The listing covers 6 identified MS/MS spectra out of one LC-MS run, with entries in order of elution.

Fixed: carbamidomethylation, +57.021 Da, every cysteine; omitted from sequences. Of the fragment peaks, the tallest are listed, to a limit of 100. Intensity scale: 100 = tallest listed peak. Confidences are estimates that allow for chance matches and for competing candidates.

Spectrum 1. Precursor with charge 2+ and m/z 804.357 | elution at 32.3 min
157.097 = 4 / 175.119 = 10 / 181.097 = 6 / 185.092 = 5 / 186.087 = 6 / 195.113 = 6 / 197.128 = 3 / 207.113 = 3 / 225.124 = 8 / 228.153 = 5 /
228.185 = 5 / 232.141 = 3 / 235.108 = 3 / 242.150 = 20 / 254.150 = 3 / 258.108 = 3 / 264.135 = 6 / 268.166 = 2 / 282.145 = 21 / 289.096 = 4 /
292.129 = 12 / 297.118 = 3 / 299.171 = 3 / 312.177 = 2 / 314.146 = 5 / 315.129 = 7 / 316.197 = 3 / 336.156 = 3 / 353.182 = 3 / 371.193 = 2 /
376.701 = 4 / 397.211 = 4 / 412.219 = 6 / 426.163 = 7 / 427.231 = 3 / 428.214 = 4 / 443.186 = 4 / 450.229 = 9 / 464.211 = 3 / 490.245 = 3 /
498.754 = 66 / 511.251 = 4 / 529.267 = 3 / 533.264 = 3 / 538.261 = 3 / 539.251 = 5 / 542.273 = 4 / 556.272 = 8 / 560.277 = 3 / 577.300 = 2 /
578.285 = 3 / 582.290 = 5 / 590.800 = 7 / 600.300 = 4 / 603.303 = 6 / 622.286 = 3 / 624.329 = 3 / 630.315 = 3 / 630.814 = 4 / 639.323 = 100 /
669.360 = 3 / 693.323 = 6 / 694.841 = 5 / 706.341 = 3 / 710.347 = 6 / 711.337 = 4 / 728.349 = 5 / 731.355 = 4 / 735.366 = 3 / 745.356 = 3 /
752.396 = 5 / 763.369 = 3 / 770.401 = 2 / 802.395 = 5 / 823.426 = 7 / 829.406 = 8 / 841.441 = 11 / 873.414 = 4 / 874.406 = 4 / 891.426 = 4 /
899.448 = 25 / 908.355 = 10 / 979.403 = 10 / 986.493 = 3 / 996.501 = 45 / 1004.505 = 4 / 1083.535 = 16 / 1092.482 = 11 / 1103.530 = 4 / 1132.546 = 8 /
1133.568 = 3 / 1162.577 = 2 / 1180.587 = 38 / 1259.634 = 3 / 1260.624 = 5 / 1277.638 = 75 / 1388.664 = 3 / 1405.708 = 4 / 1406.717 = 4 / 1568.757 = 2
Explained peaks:
y1 +R 175.119
y2 +G 232.141
y8 908.355
y9 +A 979.403
y10 +I 1092.482
b3 +AGC 289.096
Call: AGCQVIAPSDMMDGR (90%)
Likely co-fragmented peptide: IQGQELTAYQPPSPPAQSGFHR [z=3] - b2 242.150, b3 299.171, y2 312.177, b4 427.231, b5 556.272, y5 603.303, b6 669.360, y6 731.355, b7 770.401, y7 802.395, b8 841.441, y8 899.448, y9 996.501, b9 1004.505, y10 1083.535, y11 1180.587, y12 1277.638, y14 1568.757

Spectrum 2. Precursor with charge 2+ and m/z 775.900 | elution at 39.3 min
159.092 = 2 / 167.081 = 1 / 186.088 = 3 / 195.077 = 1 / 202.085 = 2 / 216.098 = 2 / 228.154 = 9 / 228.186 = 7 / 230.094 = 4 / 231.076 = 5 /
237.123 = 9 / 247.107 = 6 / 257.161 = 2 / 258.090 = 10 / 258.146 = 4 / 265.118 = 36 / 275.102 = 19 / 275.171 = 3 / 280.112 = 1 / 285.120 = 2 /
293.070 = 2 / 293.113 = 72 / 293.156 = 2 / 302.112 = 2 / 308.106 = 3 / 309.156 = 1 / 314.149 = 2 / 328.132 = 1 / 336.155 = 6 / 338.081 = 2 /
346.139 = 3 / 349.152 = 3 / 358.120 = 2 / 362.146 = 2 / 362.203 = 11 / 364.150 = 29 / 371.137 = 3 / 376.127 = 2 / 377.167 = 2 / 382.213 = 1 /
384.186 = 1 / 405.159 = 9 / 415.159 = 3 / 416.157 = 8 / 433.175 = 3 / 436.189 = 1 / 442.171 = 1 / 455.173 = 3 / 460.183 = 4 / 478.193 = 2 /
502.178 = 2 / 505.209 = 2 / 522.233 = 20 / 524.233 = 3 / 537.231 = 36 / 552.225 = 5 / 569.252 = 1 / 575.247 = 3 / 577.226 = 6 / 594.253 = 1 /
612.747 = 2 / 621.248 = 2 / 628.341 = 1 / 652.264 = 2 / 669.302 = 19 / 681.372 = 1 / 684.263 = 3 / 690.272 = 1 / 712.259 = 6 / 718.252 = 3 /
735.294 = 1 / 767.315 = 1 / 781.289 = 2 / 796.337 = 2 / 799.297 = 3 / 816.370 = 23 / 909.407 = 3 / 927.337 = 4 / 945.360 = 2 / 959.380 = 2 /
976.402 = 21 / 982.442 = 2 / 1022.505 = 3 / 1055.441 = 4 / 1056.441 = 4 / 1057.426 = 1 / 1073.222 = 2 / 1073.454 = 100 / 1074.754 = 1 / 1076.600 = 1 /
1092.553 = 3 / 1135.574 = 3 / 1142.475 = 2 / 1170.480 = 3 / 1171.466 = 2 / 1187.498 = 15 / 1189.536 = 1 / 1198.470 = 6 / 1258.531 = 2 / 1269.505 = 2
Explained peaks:
y3 +CEK 436.189
y6 +QTM 796.337
y7 +I 909.407
y8 +L 1022.505
y9 +L 1135.574
b2 +NS 202.085
y2-H2O 258.146
b3-H2O 285.120
Call: NSTLLLIQTMCEK (90%)

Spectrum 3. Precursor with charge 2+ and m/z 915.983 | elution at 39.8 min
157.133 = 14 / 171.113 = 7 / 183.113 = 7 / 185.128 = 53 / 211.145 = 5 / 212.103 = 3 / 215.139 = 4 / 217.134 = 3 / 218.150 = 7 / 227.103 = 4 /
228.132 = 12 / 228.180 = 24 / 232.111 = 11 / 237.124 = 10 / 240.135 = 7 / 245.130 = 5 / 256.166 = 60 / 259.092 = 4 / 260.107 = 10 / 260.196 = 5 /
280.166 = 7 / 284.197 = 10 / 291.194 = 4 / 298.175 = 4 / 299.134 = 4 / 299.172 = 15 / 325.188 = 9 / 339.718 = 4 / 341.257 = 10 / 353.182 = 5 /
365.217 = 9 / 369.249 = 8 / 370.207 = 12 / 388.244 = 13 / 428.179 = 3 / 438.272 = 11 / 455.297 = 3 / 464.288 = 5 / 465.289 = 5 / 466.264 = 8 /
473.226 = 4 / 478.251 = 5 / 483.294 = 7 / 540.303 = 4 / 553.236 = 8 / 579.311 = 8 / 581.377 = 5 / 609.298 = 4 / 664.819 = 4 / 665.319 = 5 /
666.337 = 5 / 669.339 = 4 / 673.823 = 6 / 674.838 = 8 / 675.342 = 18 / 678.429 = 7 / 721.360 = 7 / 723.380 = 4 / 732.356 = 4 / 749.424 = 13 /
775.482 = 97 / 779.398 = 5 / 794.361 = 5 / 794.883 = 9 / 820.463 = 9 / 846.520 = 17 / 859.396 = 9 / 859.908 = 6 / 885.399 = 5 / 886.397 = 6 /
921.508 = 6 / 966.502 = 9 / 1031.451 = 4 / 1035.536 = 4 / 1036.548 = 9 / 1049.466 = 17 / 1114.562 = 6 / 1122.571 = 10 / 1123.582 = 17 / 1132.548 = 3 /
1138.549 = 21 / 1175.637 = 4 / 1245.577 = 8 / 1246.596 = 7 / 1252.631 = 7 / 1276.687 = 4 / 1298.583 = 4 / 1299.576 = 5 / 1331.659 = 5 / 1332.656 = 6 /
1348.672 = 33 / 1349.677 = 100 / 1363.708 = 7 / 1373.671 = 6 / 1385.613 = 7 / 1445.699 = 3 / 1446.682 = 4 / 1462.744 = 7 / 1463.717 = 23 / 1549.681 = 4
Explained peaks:
y2 +AK 218.150
y3 +F 365.217
y4 +V 464.288
y5 +D 579.311
y7 +GL 749.424
y8 +A 820.463
y9 +T 921.508
y10 +N 1035.536
y11 +S 1122.571
y13 +PE 1348.672
y13^2 674.838
y14 +N 1462.744
b2 +LA 185.128
b3 +A 256.166
b4 +L 369.249
b5 +N 483.294
b13 1252.631
y13-NH3 1331.659
y13-NH3^2 666.337
y14-NH3 1445.699
b5-H2O 465.289
b5-NH3 466.264
b8-NH3 779.398
b14-H2O 1349.677
a2 157.133
a4 341.257
a5 455.297
internal ALN 299.172
internal LNP 325.188
internal AALN 370.207
internal NPES 428.179
y13-NH3 13C 1332.656
Call: LAALNPESNTAGLDVFAK (99%)
Likely co-fragmented peptide: THAAGDPSGPSAPVTIEELAAPPPPVLR [z=3] - b6 553.236, y5 581.377, y6 678.429, y7 775.482, y8 846.520, b12 1049.466, b14 1245.577

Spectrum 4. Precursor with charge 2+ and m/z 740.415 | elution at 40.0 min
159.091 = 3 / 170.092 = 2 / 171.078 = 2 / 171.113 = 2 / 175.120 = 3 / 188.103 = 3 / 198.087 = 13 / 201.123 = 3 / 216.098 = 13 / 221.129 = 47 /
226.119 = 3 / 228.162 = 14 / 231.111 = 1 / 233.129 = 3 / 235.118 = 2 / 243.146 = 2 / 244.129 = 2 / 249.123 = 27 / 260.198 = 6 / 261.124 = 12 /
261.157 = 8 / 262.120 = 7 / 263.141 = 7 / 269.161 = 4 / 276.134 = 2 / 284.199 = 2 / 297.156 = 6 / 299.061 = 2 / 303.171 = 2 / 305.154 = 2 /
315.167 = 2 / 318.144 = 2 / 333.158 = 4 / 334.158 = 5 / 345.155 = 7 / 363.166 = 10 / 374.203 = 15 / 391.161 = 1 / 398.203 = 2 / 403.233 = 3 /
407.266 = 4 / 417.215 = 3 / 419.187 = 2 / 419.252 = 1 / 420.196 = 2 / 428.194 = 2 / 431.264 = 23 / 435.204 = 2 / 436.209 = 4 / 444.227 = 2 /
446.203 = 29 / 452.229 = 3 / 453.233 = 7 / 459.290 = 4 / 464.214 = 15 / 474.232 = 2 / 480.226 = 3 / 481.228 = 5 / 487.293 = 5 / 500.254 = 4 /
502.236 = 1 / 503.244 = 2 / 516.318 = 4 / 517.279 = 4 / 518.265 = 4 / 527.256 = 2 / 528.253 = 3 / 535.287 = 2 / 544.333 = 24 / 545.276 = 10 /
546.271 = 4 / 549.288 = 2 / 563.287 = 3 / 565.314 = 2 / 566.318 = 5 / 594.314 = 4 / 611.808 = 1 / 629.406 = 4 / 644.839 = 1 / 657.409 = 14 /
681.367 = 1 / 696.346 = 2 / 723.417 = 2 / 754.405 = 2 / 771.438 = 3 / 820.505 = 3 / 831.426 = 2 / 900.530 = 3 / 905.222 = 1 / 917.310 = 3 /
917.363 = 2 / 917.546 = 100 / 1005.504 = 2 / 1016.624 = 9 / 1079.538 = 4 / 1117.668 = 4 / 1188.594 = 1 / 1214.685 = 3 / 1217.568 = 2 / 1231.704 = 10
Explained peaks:
y2 +NK 261.157
y4 +GI 431.264
y7 +YII 820.505
y8 +P 917.546
y9 +V 1016.624
y10 +T 1117.668
y11 +N 1231.704
b2 +TF 249.123
b3 +N 363.166
b4 +T 464.214
b5 +V 563.287
y2-H2O 243.146
y2-NH3 244.129
y8-NH3 900.530
y11-NH3 1214.685
y12-NH3^2 681.367
b2-H2O 231.111
b3-H2O 345.155
b4-H2O 446.203
b5-H2O 545.276
a2 221.129
a5 535.287
internal IG 171.113
internal NT-CO 188.103
internal NT-H2O 198.087
internal TV 201.123
internal NT 216.098
internal PY-CO 233.129
internal PY 261.124
internal FN 262.120
internal IIG 284.199
internal NTV-H2O 297.156
internal NTV 315.167
internal PYII 487.293
Call: TFNTVPYIIGINK (99%)

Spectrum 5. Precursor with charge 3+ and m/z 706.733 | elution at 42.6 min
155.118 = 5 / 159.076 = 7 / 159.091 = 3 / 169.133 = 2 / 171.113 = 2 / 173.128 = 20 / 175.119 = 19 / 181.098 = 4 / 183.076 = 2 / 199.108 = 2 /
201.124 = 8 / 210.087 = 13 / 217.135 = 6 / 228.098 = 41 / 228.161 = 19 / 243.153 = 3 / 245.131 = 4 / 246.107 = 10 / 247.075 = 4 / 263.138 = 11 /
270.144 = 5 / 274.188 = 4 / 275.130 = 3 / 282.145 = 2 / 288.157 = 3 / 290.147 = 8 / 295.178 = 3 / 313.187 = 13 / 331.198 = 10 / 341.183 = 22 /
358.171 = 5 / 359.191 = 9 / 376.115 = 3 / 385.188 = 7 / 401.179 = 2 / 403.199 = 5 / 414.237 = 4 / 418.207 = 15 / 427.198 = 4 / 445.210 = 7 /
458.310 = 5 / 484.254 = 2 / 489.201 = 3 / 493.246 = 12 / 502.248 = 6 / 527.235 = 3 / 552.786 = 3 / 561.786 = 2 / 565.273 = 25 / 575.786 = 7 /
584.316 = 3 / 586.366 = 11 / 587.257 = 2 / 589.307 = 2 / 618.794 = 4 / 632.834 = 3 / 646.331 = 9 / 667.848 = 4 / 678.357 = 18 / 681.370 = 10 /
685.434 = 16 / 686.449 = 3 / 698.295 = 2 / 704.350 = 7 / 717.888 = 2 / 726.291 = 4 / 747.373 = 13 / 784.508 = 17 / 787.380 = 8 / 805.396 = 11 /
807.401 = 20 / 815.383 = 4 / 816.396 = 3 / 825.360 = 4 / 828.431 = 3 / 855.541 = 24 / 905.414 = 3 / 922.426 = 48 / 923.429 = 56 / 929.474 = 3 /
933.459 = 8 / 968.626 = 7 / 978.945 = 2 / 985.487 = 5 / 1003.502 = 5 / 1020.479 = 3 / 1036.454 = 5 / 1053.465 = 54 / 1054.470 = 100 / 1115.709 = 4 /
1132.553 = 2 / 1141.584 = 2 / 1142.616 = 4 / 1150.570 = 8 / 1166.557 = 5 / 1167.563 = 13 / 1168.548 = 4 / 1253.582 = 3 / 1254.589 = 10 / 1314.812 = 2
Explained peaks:
y1 +R 175.119
y2 +V 274.188
y4 +AI 458.310
y5 +Q 586.366
y6 +V 685.434
y7 +V 784.508
y8 +A 855.541
y9 +I 968.626
y10 +F 1115.709
b2 +HH 275.130
b6 704.350
b7 +T 805.396
b7^2 403.199
b9 +PT 1003.502
b9^2 502.248
b10 +F 1150.570
b10^2 575.786
b12^2 +IA 667.848
b7-H2O 787.380
b9-H2O 985.487
b9-H2O^2 493.246
b10-H2O 1132.553
Call: HHQTTVTPTFIAVVQAIVR (99%)
Likely co-fragmented peptide: ASSIMDELFQDR [z=2] - b2 159.076, b3 246.107, y2 290.147, b4 359.191, y3 418.207, y4 565.273, y5 678.357, y6 807.401, y7 922.426, y8 1053.465, y9 1166.557, y10 1253.582

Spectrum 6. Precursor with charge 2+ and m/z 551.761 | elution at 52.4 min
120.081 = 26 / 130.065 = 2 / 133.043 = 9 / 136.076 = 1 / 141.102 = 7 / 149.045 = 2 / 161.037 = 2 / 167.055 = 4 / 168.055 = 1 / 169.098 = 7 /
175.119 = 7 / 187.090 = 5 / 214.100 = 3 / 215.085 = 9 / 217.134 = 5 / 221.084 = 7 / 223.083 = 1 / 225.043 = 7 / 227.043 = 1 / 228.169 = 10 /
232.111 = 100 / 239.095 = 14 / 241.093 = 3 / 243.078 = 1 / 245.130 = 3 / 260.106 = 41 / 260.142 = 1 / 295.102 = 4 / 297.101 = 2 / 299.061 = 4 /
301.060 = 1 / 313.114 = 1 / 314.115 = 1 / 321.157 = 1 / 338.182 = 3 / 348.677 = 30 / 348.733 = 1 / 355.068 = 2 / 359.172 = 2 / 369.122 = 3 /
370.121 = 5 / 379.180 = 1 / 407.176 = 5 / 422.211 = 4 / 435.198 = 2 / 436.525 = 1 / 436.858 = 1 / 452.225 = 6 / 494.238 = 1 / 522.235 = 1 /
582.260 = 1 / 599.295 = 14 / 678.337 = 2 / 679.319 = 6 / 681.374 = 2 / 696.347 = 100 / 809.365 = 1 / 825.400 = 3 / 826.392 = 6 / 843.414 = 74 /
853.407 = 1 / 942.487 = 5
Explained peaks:
y1 +R 175.119
y2 +Y 338.182
y3 +N 452.225
y4 +F 599.295
y5 +P 696.347
y5^2 348.677
y6 +F 843.414
y6^2 422.211
y7 +V 942.487
b2 +CV 260.106
b3 +F 407.176
y2-NH3 321.157
y3-NH3 435.198
y5-NH3 679.319
y6-NH3 826.392
a1 133.043
a2 232.111
a3 379.180
internal FP-CO 217.134
internal FP 245.130
internal PFN 359.172
internal PFNY 522.235
immonium F 120.081
immonium Y 136.076
Call: CVFPFNYR (99%)

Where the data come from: The origin of the sample is Equus caballus. Paired proteomic comparison of seminal plasma and spermatozoa fractions obtained from the same ejaculates of adult stallions. The aim is to compare abundance-based functional specialization between the two semen compartments. Sample conditions: material: spermatozoa (semen pellet). The digest was prepared with trypsin. Setup: Q Exactive HF, HCD.